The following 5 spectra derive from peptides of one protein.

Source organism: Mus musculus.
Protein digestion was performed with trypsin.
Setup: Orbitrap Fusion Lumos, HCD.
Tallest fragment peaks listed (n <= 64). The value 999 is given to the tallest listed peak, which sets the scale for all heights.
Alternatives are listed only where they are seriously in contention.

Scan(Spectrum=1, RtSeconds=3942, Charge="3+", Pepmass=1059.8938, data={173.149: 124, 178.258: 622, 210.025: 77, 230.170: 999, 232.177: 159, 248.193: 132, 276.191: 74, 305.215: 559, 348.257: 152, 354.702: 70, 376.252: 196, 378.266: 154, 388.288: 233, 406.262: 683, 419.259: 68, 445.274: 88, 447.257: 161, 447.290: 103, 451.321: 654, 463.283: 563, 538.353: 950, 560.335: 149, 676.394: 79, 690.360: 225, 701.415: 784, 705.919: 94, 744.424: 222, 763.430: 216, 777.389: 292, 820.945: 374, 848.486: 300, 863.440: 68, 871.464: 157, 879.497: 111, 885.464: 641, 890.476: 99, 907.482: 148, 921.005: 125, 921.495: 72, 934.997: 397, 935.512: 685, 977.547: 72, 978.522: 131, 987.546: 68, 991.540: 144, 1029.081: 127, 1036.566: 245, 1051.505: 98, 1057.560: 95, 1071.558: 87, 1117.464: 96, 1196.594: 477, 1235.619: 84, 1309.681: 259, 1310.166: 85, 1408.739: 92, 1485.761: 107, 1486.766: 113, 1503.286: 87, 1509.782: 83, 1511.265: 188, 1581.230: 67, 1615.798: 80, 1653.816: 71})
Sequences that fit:
1. (tmtpro)-TGPPSYAK(tmtpro)DDEVIC(cam)TSFYSK(tmtpro)	0.99
Interpreted peaks: 305.215 is whole tag, 378.266 is a1, 406.262 is b1, 445.274 is b2-18, 451.321 is y1, 463.283 is b2, 538.353 is y2, 560.335 is b3, 701.415 is y3, 705.919 is b8^2, 744.424 is b5, 763.430 is b9^2, 820.945 is b10^2, 848.486 is y4, 885.464 is b11^2, 907.482 is b6, 934.997 is b12^2, 935.512 is y5, 978.522 is b7, 991.540 is b13^2, 1036.566 is y6, 1071.558 is b14^2, 1196.594 is y7, 1309.681 is y8, 1408.739 is y9

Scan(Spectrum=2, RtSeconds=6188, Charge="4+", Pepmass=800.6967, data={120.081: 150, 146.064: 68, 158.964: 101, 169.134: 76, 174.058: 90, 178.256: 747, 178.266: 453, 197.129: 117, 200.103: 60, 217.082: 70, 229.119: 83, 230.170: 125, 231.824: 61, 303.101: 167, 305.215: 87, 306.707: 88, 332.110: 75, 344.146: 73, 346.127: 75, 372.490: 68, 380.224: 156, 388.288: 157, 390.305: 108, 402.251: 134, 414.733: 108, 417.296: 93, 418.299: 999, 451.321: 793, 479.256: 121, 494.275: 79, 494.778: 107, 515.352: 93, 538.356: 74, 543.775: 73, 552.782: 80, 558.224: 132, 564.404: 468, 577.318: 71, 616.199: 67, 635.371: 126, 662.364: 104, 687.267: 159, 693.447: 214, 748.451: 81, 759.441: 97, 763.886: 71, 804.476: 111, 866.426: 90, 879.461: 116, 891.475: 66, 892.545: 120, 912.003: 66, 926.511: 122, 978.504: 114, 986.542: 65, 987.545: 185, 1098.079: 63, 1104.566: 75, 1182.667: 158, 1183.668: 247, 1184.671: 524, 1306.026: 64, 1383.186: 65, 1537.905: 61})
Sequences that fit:
1. (tmtpro)-LPPM(ox)SEELSDK(tmtpro)IDDLAQEIK(tmtpro)	0.99
Interpreted peaks: 305.215 is whole tag, 344.146 is int IDD, 346.127 is int SEE, 390.305 is a1, 402.251 is y4-18^2, 418.299 is b1, 451.321 is y1, 515.352 is b2, 558.224 is int PPM(ox)SE, 564.404 is y2, 635.371 is int SDK(tmtpro), 687.267 is int PPM(ox)SEE, 693.447 is y3, 748.451 is int LSDK(tmtpro), 759.441 is b4, 804.476 is y4-17, 892.545 is y5, 926.511 is b11^2, 1098.079 is b14^2, 1104.566 is b7

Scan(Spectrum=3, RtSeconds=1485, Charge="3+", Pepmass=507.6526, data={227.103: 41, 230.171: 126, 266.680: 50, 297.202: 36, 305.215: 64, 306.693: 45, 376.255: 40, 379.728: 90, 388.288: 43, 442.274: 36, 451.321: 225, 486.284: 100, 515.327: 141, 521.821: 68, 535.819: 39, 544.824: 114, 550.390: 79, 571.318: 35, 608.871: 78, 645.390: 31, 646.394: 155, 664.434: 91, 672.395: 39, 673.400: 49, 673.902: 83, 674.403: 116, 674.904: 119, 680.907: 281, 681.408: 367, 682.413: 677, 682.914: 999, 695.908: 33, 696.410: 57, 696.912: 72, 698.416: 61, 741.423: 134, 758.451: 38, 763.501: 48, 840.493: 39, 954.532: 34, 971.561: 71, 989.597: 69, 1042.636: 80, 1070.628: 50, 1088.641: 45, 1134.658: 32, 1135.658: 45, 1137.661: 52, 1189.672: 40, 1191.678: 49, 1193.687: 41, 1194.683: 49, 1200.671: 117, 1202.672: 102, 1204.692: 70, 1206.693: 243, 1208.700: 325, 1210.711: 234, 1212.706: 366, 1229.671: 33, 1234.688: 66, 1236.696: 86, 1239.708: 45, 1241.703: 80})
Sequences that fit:
1. (tmtpro)-ARPEVNVK(tmtpro)	0.99
Interpreted peaks: 266.680 is b2^2, 305.215 is whole tag, 306.693 is b3-17^2, 376.255 is b1, 379.728 is b4^2, 451.321 is y1, 486.284 is b6^2, 515.327 is b2-17, 535.819 is b7^2, 550.390 is y2, 664.434 is y3, 741.423 is b4-17, 758.451 is b4, 763.501 is y4, 840.493 is b5-17, 954.532 is b6-17, 971.561 is b6, 989.597 is y6, 1042.636 is a7, 1070.628 is b7

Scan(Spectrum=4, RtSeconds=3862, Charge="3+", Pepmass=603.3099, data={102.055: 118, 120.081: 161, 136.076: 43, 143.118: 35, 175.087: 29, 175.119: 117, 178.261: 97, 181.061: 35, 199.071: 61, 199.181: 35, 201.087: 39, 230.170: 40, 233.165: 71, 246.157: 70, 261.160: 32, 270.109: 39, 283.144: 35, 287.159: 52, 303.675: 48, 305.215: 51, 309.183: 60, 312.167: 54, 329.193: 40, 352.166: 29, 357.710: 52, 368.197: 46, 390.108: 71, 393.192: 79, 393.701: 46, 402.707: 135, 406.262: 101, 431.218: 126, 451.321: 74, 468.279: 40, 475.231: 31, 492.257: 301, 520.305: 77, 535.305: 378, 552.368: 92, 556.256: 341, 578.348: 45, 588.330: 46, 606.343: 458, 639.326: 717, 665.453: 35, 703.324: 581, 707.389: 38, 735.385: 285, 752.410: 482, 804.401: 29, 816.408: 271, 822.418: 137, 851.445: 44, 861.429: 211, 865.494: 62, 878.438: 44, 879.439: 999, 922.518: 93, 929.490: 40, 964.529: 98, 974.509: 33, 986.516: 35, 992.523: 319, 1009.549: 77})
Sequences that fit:
1. (tmtpro)-TEAESGLLFYM(ox)AR	0.90
Interpreted peaks: 102.055 is E immonium, 120.081 is F immonium, 136.076 is Y immonium, 175.119 is y1, 201.087 is int EA, 233.165 is int LF-28, 246.157 is y2, 261.160 is int LF, 305.215 is whole tag, 329.193 is y3-64, 352.166 is y5^2, 393.192 is y3, 406.262 is b1, 492.257 is y4-64, 535.305 is b2, 556.256 is y4, 578.348 is a3, 588.330 is b3-18, 606.343 is b3, 639.326 is y5-64, 703.324 is y5, 707.389 is a4, 735.385 is b4, 752.410 is y6-64, 804.401 is b5-18, 816.408 is y6, 822.418 is b5, 851.445 is a6, 861.429 is b6-18, 865.494 is y7-64, 879.439 is b6, 922.518 is y8-64, 929.490 is y7, 964.529 is a7, 974.509 is b7-18, 986.516 is y8, 992.523 is b7, 1009.549 is y9-64

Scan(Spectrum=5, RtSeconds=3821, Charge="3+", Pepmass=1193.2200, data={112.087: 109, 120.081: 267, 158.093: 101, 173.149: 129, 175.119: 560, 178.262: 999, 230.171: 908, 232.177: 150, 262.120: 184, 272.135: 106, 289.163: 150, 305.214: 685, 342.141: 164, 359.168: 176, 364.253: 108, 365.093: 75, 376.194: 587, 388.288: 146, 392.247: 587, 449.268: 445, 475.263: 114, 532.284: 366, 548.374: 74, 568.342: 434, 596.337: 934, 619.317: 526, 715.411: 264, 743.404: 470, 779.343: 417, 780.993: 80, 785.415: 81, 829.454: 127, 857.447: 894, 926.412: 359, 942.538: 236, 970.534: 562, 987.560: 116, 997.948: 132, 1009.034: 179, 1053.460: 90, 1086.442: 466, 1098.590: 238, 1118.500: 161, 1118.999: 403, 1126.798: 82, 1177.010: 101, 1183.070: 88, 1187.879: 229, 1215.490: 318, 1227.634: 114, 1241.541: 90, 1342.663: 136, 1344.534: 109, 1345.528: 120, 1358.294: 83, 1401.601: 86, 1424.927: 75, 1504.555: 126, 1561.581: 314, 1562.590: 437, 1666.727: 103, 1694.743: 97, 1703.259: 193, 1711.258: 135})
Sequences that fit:
1. (tmtpro)-SGFFNLQEDNQK(tmtpro)GC(cam)EEC(cam)FC(cam)SGVSNR	0.99
Interpreted peaks: 112.087 is R-17 immonium, 120.081 is F immonium, 158.093 is y1-17, 175.119 is y1, 262.120 is int FN, 272.135 is y2-17, 289.163 is y2, 305.214 is whole tag, 359.168 is y3-17, 364.253 is a1, 376.194 is y3, 392.247 is b1, 449.268 is b2, 475.263 is y4, 532.284 is y5, 568.342 is a3, 596.337 is b3, 619.317 is y6, 715.411 is a4, 743.404 is b4, 779.343 is y7, 829.454 is a5, 857.447 is b5, 926.412 is y8, 942.538 is a6, 970.534 is b6, 1009.034 is b12^2, 1086.442 is y9, 1098.590 is b7, 1118.500 is y16^2, 1118.999 is y16^2 M+1, 1215.490 is y10, 1227.634 is b8, 1342.663 is b9, 1344.534 is y11, 1345.528 is y11 M+1, 1504.555 is y12, 1561.581 is y13, 1562.590 is y13 M+1

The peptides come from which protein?
Laminin subunit alpha-2 (Lama2, Q60675).